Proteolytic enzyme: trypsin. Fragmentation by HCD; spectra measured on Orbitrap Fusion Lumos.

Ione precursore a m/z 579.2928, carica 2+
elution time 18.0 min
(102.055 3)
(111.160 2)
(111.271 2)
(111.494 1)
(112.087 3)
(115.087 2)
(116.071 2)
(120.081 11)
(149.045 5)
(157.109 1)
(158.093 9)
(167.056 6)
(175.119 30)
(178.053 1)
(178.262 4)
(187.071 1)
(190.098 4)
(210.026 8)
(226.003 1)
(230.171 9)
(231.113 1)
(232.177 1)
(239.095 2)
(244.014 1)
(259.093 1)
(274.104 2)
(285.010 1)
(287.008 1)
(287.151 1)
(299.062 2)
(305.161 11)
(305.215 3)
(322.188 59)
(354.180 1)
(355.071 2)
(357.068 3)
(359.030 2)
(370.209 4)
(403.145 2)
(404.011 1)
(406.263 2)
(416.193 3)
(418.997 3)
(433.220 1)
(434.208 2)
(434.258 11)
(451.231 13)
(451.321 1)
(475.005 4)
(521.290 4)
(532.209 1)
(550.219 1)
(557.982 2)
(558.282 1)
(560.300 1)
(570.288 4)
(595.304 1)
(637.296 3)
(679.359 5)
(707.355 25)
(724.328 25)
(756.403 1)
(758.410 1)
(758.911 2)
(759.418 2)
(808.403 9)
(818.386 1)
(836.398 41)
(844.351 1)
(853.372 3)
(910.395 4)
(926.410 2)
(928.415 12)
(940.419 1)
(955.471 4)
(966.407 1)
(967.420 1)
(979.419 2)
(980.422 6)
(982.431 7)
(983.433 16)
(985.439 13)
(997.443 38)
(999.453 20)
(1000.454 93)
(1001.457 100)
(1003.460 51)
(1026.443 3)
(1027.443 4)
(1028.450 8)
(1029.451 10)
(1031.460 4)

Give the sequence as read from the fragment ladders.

At charge 2+, a precursor m/z of 579.2928 gives a neutral mass of 1156.571 Da.

In the y series, reading runs from the C-terminus and begins at water plus a proton (19.018):
y1 175.119: +156.101 = R
y2 322.188: +147.069 = F
y3 451.231: +129.043 = E
y(n) 637.296: +186.065 = a gap (could be W, or A + D, or E + G, in either order)
y(n) 724.328: +87.032 = S
Delta mass, final y ion to intact peptide (MH+): 433.25 = E with the terminal +304.21

b fragments, read from the N-terminus, starting with one proton (1.007):
b1 434.258: +433.251 = E with the terminal +304.21
b2 521.290: +87.032 = S
b(n) 707.355: +186.065 = a gap (could be W, or A + D, or E + G, in either order)
b(n) 836.398: +129.043 = E
What remains between the final b ion and the whole peptide (MH+, less water)? 303.17 = a gap (could be F + R, in either order)

From these steps alone: [TMTpro]-ES(186.065 Da)EFR.

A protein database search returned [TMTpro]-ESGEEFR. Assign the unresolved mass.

GE accounts for the 186.065 gap (calc. 186.064).
Its calculated mass is 1156.569 Da, and the precursor gives 1156.571.

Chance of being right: 95%
Identified fragments: 102.055 [Imm-E], 112.087 [Imm-R-NH3], 120.081 [Imm-F], 157.109 [y1-H2O], 158.093 [y1-NH3], 175.119 [y1], 274.104 [int SGE], 305.161 [y2-NH3], 305.215 [cleaved tag], 322.188 [y2], 403.145 [int SGEE], 406.263 [a1], 433.220 [y3-H2O], 434.208 [y3-NH3], 434.258 [b1], 451.231 [y3], 521.290 [b2], 560.300 [b3-H2O], 570.288 [precursor-H2O^2], 637.296 [y5], 679.359 [a4], 707.355 [b4], 724.328 [y6], 808.403 [a5], 818.386 [b5-H2O], 836.398 [b5]